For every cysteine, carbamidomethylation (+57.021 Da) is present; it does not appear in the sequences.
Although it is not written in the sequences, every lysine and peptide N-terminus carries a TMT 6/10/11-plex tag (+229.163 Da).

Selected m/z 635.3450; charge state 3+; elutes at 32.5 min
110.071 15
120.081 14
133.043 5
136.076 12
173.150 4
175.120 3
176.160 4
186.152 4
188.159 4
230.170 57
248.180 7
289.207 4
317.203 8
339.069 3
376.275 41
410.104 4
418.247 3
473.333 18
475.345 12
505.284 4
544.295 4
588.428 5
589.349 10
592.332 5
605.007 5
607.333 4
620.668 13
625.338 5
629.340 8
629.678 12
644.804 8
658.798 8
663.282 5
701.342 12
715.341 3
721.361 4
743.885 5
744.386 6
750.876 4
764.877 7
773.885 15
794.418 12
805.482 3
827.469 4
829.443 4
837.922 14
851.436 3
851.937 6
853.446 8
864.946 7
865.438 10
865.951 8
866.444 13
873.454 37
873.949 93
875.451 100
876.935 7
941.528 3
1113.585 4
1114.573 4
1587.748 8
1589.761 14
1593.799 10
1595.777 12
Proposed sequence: unassigned

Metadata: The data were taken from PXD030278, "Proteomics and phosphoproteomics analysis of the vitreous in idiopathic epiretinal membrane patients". Source species: Homo sapiens. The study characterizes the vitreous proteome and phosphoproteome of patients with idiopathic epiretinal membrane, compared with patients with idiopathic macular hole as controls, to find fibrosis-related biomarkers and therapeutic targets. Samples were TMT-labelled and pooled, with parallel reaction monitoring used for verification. Sample details: material: vitreous humor. Digest: trypsin. The instrument in this experiment was Orbitrap Exploris 480; ions were fragmented by HCD.